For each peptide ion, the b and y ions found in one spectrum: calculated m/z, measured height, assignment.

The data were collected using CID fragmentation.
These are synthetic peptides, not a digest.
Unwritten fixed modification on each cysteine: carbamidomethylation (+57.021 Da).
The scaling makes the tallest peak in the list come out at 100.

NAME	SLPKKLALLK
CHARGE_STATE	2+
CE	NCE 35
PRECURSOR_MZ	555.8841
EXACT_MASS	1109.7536
> 201.123 | 2 = b2
> 260.197 | 1 = y2
> 279.205 | 1 = y5²⁺
> 298.176 | 1 = b3
> 334.229 | 1 = b6²⁺
> 343.252 | 1 = y6²⁺
> 369.747 | 1 = b7²⁺
> 373.281 | 1 = y3
> 407.300 | 2 = y7²⁺
> 426.271 | 1 = b4
> 426.289 | 1 = b8²⁺
> 444.318 | 2 = y4
> 455.826 | 100 = y8²⁺
> 482.831 | 1 = b9²⁺
> 512.368 | 1 = y9²⁺
> 557.402 | 1 = y5
> 667.450 | 2 = b6
> 685.497 | 11 = y6
> 738.487 | 1 = b7
> 813.592 | 3 = y7
> 851.571 | 2 = b8
> 910.645 | 14 = y8
> 964.655 | 3 = b9
$$$$

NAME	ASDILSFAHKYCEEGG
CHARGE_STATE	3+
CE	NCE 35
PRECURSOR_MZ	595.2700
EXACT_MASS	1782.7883
> 262.103 | 1 = y3
> 274.103 | 7 = b3
> 387.187 | 8 = b4
> 391.146 | 1 = y4
> 421.671 | 1 = y7²⁺
> 471.738 | 1 = b9²⁺
> 490.201 | 2 = y8²⁺
> 500.271 | 6 = b5
> 525.719 | 2 = y9²⁺
> 535.785 | 1 = b10²⁺
> 551.177 | 2 = y5
> 587.304 | 3 = b6
> 599.253 | 1 = y10²⁺
> 617.317 | 1 = b11²⁺
> 642.769 | 19 = y11²⁺
> 697.332 | 1 = b12²⁺
> 699.311 | 84 = y12²⁺
> 714.240 | 1 = y6
> 734.372 | 1 = b7
> 755.853 | 26 = y13²⁺
> 761.853 | 3 = b13²⁺
> 805.409 | 2 = b8
> 813.367 | 100 = y14²⁺
> 826.375 | 15 = b14²⁺
> 842.335 | 1 = y7
> 942.468 | 1 = b9
> 979.394 | 1 = y8
> 1050.431 | 1 = y9
> 1197.499 | 1 = y10
> 1233.626 | 1 = b11
> 1284.531 | 1 = y11
$$$$

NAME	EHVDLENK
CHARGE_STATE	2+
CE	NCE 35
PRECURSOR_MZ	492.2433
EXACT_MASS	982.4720
> 147.113 | 12 = y1
> 241.106 | 3 = b4²⁺
> 252.145 | 2 = y4²⁺
> 261.156 | 42 = y2
> 267.109 | 24 = b2
> 297.648 | 1 = b5²⁺
> 359.193 | 2 = y6²⁺
> 366.177 | 22 = b3
> 390.198 | 22 = y3
> 419.190 | 13 = b7²⁺
> 427.722 | 23 = y7²⁺
> 481.204 | 11 = b4
> 503.282 | 30 = y4
> 594.288 | 12 = b5
> 618.309 | 72 = y5
> 717.378 | 100 = y6
> 723.331 | 29 = b6
> 837.374 | 94 = b7
> 854.437 | 2 = y7
$$$$

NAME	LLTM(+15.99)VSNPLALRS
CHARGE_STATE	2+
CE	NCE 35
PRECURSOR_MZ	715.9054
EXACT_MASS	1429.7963
> 227.175 | 2 = b2
> 262.151 | 19 = y2
> 328.223 | 4 = b3
> 375.235 | 27 = y3
> 429.246 | 1 = y8²⁺
> 446.272 | 33 = y4
> 475.258 | 6 = b4
> 552.298 | 5 = y10²⁺
> 559.356 | 3 = y5
> 574.327 | 25 = b5
> 602.821 | 83 = y11²⁺
> 656.409 | 87 = y6
> 659.363 | 6 = y12²⁺
> 661.359 | 9 = b6
> 663.384 | 57 = b12²⁺
> 770.452 | 35 = y7
> 775.402 | 23 = b7
> 857.484 | 100 = y8
> 872.455 | 2 = b8
> 956.552 | 38 = y9
> 985.539 | 15 = b9
> 1056.576 | 18 = b10
> 1103.588 | 12 = y10
> 1169.660 | 22 = b11
> 1204.635 | 12 = y11
> 1317.719 | 1 = y12
$$$$

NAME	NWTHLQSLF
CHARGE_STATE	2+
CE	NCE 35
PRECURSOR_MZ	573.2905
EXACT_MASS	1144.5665
> 166.086 | 12 = y1
> 279.170 | 12 = y2
> 301.130 | 10 = b2
> 366.202 | 13 = y3
> 390.693 | 5 = b6²⁺
> 402.177 | 2 = b3
> 423.229 | 2 = y7²⁺
> 434.209 | 7 = b7²⁺
> 490.751 | 100 = b8²⁺
> 494.261 | 6 = y4
> 516.269 | 7 = y8²⁺
> 539.236 | 4 = b4
> 607.345 | 3 = y5
> 652.320 | 7 = b5
> 744.404 | 3 = y6
> 780.379 | 42 = b6
> 845.452 | 26 = y7
> 867.411 | 21 = b7
> 980.495 | 55 = b8
> 1031.531 | 1 = y8
$$$$

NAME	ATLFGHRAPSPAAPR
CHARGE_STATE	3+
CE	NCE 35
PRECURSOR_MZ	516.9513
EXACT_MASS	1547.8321
> 172.108 | 1 = y3²⁺
> 173.092 | 3 = b2
> 175.119 | 1 = y1
> 256.153 | 7 = y5²⁺
> 272.172 | 1 = y2
> 286.176 | 3 = b3
> 314.166 | 1 = b6²⁺
> 343.209 | 1 = y3
> 348.195 | 7 = y7²⁺
> 383.714 | 1 = y8²⁺
> 392.217 | 4 = b7²⁺
> 414.246 | 6 = y4
> 427.735 | 16 = b8²⁺
> 433.245 | 3 = b4
> 461.764 | 16 = y9²⁺
> 476.262 | 5 = b9²⁺
> 490.266 | 7 = b5
> 511.299 | 97 = y5
> 519.778 | 1 = b10²⁺
> 530.294 | 22 = y10²⁺
> 558.805 | 84 = y11²⁺
> 598.331 | 5 = y6
> 627.325 | 5 = b6
> 632.339 | 100 = y12²⁺
> 639.341 | 4 = b13²⁺
> 687.867 | 2 = b14²⁺
> 688.881 | 47 = y13²⁺
> 695.383 | 13 = y7
> 739.405 | 2 = y14²⁺
> 766.421 | 3 = y8
> 783.426 | 2 = b7
> 854.463 | 5 = b8
> 1038.548 | 1 = b10
$$$$

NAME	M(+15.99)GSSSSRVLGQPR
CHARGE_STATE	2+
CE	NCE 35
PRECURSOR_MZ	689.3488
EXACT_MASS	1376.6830
> 272.172 | 56 = y2
> 335.206 | 7 = y6²⁺
> 400.230 | 18 = y3
> 413.256 | 10 = y7²⁺
> 456.772 | 10 = y8²⁺
> 457.252 | 95 = y4
> 461.227 | 21 = b9²⁺
> 466.160 | 3 = b5
> 500.288 | 14 = y9²⁺
> 543.804 | 29 = y10²⁺
> 553.767 | 15 = b11²⁺
> 570.336 | 35 = y5
> 587.320 | 10 = y11²⁺
> 602.293 | 17 = b12²⁺
> 669.404 | 58 = y6
> 709.293 | 11 = b7
> 808.362 | 21 = b8
> 912.537 | 6 = y8
> 921.446 | 38 = b9
> 1106.526 | 100 = b11
> 1203.579 | 6 = b12
> 1230.655 | 5 = y12
$$$$

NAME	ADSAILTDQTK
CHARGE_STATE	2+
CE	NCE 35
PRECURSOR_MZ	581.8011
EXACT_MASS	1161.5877
> 187.071 | 2 = b2
> 248.160 | 3 = y2
> 274.103 | 3 = b3
> 345.140 | 9 = b4
> 353.193 | 1 = y6²⁺
> 376.219 | 4 = y3
> 409.735 | 1 = y7²⁺
> 445.253 | 1 = y8²⁺
> 458.225 | 42 = b5
> 488.769 | 8 = y9²⁺
> 491.246 | 26 = y4
> 546.283 | 1 = y10²⁺
> 571.309 | 28 = b6
> 592.294 | 55 = y5
> 672.356 | 14 = b7
> 705.378 | 100 = y6
> 787.383 | 4 = b8
> 818.462 | 34 = y7
> 889.499 | 5 = y8
> 915.442 | 4 = b9
> 976.531 | 9 = y9
> 1016.490 | 6 = b10
> 1091.558 | 1 = y10
$$$$

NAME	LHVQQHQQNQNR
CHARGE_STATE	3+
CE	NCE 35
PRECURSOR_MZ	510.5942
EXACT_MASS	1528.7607
> 175.119 | 1 = y1
> 175.613 | 1 = b3²⁺
> 209.114 | 1 = y3²⁺
> 251.150 | 19 = b2
> 266.135 | 1 = y4²⁺
> 289.162 | 1 = y2
> 303.672 | 1 = b5²⁺
> 330.165 | 1 = y5²⁺
> 350.219 | 5 = b3
> 372.201 | 3 = b6²⁺
> 394.194 | 5 = y6²⁺
> 417.220 | 1 = y3
> 436.230 | 4 = b7²⁺
> 462.723 | 6 = y7²⁺
> 478.277 | 6 = b4
> 526.753 | 2 = y8²⁺
> 531.263 | 3 = y4
> 557.281 | 1 = b9²⁺
> 590.782 | 9 = y9²⁺
> 606.336 | 2 = b5
> 621.310 | 3 = b10²⁺
> 640.316 | 100 = y10²⁺
> 659.322 | 4 = y5
> 678.332 | 1 = b11²⁺
> 708.846 | 3 = y11²⁺
> 743.395 | 3 = b6
> 787.381 | 3 = y6
> 871.453 | 1 = b7
> 924.439 | 1 = y7
> 999.512 | 1 = b8
> 1052.498 | 1 = y8
$$$$

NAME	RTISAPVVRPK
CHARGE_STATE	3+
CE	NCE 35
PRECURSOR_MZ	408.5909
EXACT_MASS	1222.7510
> 147.113 | 1 = y1
> 186.124 | 1 = b3²⁺
> 200.637 | 1 = y3²⁺
> 229.640 | 1 = b4²⁺
> 244.166 | 2 = y2
> 250.171 | 4 = y4²⁺
> 258.156 | 1 = b2
> 265.158 | 1 = b5²⁺
> 299.705 | 1 = y5²⁺
> 313.685 | 19 = b6²⁺
> 348.232 | 100 = y6²⁺
> 363.219 | 1 = b7²⁺
> 371.240 | 3 = b3
> 383.750 | 6 = y7²⁺
> 400.267 | 6 = y3
> 427.266 | 1 = y8²⁺
> 458.272 | 8 = b4
> 490.804 | 5 = b9²⁺
> 499.335 | 46 = y4
> 529.309 | 91 = b5
> 534.332 | 1 = y10²⁺
> 539.330 | 1 = b10²⁺
> 598.404 | 16 = y5
> 626.362 | 1 = b6
> 695.456 | 13 = y6
> 725.430 | 3 = b7
> 766.493 | 1 = y7
> 824.499 | 1 = b8
> 853.525 | 1 = y8
> 966.609 | 1 = y9
$$$$